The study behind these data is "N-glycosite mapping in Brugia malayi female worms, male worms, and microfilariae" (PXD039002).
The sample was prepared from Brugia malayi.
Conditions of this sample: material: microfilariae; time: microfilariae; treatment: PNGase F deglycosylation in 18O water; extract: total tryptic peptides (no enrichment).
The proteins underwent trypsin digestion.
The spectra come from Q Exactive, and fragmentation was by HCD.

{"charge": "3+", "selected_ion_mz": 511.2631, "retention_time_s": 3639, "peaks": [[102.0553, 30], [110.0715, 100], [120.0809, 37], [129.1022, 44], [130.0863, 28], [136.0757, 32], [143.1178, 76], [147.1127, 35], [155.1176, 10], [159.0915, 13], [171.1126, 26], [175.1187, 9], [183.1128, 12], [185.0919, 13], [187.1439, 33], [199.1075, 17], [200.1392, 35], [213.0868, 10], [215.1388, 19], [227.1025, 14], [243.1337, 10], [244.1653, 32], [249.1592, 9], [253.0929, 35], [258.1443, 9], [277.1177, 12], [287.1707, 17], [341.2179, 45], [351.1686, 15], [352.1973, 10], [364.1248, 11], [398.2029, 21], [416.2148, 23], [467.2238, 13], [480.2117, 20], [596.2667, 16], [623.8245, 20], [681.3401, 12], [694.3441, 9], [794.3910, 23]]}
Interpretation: GLDPEEAAASIHPPK (confidence 90%)
PTMs: none | Precursor error: -0.2 ppm | Bond coverage: 5 of 14 | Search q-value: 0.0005 | Observed mass: 1530.767 Da | Residues whose order the peaks leave open: G1-L2, P4-H12
Identified fragments: 110.07 = H immonium, 143.12 = a2, 341.22 = y3, 129.10 = y1-H2O, 147.11 = y1, 244.17 = y2, 102.06 = E immonium, 130.09 = y1-NH3, 171.11 = b2, 623.82 = y12²⁺, 199.11 = int PE-CO, 227.10 = int PE, 185.09 = int DP-CO, 681.34 = y13²⁺, 213.09 = int DP, 258.14 = a3